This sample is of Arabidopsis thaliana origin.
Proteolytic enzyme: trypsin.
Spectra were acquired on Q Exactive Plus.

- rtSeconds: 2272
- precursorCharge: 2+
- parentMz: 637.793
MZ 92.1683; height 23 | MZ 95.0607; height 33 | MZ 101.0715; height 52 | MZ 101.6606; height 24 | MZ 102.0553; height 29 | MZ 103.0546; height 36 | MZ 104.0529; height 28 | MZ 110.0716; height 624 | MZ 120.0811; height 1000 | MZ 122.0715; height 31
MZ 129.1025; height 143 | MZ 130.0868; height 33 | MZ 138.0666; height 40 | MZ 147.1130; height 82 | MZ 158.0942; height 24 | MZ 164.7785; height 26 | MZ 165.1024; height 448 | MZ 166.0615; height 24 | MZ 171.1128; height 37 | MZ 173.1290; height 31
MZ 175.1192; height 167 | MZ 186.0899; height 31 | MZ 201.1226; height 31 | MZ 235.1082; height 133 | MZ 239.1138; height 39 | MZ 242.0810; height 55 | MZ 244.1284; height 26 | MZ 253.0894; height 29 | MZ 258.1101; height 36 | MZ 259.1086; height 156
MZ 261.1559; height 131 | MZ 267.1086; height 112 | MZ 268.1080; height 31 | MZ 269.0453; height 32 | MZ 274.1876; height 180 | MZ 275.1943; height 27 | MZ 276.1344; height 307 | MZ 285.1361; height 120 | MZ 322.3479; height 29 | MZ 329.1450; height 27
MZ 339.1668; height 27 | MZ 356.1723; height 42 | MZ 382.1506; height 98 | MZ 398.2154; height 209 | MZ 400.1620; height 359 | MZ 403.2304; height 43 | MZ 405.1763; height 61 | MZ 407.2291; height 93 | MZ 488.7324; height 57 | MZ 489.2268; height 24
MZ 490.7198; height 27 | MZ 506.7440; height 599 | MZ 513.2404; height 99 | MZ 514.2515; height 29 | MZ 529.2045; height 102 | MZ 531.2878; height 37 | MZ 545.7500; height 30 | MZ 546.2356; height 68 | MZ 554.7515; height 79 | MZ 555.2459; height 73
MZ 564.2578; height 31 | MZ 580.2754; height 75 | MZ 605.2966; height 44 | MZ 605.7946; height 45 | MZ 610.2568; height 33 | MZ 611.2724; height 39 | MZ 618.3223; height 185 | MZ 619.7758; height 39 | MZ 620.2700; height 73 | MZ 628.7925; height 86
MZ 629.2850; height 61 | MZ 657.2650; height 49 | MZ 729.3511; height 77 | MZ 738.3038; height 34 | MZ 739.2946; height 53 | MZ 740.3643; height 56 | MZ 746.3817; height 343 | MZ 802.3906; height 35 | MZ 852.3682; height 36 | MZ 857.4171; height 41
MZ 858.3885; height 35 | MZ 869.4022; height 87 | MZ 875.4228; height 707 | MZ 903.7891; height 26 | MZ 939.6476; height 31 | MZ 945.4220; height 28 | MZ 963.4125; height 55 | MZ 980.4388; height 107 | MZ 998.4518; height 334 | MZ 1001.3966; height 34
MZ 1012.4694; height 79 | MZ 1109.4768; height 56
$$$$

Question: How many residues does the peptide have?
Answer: Number of residues: 10.

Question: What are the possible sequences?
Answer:
#1 DFHEQSQEVR: 0.99

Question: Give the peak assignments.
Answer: 120.0811 imm. F, 875.4228 y7, 110.0716 imm. H, 506.7440 y8++, 400.1620 b3, 746.3817 y6, 618.3223 y5, 274.1876 y2, 175.1192 y1, 235.1082 a2, 285.1361 FH internal, 267.1086 HE internal, 529.2045 b4, 382.1506 b3-H2O, 628.7925 precursor-H2O++, 729.3511 y6-NH3, 580.2754 y9++, 629.2850 precursor-NH3++, 101.0715 imm. Q, 657.2650 b5, 403.2304 y3, 857.4171 y7-H2O, 239.1138 HE-CO internal, 531.2878 y4, 258.1101 EQ internal, 858.3885 y7-NH3, 1001.3966 b8, 102.0553 imm. E, 158.0942 y1-NH3

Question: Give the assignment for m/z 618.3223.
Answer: The ion y5 gives the peak at m/z 618.3223; it corresponds to the last 5 residues (SQEVR), charge 1+.

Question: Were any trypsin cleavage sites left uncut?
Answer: It has none.

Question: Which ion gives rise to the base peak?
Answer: Peak at m/z 120.0811, assigned imm. F: the immonium ion of phenylalanine.

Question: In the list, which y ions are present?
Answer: y1, y2, y3, y4, y5, y6, y7, y8 and y9.